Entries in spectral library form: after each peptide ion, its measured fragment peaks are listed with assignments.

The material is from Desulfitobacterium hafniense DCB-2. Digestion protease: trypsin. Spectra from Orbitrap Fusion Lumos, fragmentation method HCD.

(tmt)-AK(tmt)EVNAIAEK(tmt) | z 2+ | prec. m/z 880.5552
m/z 176.16 intensité 6
m/z 178.25 intensité 36
m/z 186.15 intensité 8
m/z 188.16 intensité 8
m/z 230.17 intensité 100 <whole tag>
m/z 273.21 intensité 11 <a1>
m/z 301.21 intensité 7 <b1>
m/z 376.28 intensité 39 <y1>
m/z 500.82 intensité 10 <b5++>
m/z 505.32 intensité 11 <y2>
m/z 536.34 intensité 10 <b6++>
m/z 576.36 intensité 24 <y3>
m/z 630.48 intensité 12 <a2>
m/z 658.47 intensité 17 <b2>
m/z 689.45 intensité 11 <y4>
m/z 730.45 intensité 6 <y9++>
m/z 759.52 intensité 16 <a3>
m/z 760.48 intensité 7 <y5>
m/z 787.51 intensité 37 <b3>
m/z 858.59 intensité 9 <a4>
m/z 874.53 intensité 10 <y6>
m/z 886.58 intensité 14 <b4>
m/z 914.54 intensité 6
m/z 916.55 intensité 6
m/z 972.63 intensité 9 <a5>
m/z 973.59 intensité 8 <y7>
m/z 1000.63 intensité 45 <b5>
m/z 1026.63 intensité 5
m/z 1043.67 intensité 17 <a6>
m/z 1071.66 intensité 40 <b6>
m/z 1102.64 intensité 6 <y8>
m/z 1156.75 intensité 8 <a7>
m/z 1184.75 intensité 26 <b7>
m/z 1255.79 intensité 12 <b8>
m/z 1384.83 intensité 11 <b9>
m/z 1584.95 intensité 6
m/z 1601.98 intensité 13
m/z 1602.97 intensité 18
m/z 1604.98 intensité 14
m/z 1605.98 intensité 18
Estimated confidence: very strong, 99%